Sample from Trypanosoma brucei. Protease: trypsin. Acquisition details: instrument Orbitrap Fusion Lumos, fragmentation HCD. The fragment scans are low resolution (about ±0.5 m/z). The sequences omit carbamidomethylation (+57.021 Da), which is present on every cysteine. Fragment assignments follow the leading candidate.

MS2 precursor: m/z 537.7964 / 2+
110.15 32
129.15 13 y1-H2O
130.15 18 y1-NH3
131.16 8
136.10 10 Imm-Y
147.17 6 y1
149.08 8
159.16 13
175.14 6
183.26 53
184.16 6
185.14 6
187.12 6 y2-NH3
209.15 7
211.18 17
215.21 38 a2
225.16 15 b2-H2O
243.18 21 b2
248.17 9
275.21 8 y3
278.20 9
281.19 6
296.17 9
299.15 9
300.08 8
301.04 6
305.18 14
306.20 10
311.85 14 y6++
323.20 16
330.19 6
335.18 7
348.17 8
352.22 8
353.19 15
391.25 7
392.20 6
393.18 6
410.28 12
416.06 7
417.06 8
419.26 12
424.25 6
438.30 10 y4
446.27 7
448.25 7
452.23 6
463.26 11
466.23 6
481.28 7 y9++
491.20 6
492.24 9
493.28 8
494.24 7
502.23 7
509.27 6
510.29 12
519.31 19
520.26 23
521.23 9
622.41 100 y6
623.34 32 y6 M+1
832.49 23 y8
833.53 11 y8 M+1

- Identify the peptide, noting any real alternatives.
  LEPIPSYAGK - confident, 98%

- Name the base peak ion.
  Ion y6 is the peak at m/z 622.41: the last 6 residues (PSYAGK), charge 1+.

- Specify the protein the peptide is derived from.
  LysM domain-containing protein (Tb05.45E22.300, Q57Z45), residues 189 to 198.

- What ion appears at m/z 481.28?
  Peak at m/z 481.28, assigned y9++: the last 9 residues (EPIPSYAGK), charge 2+.

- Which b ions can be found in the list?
  b2.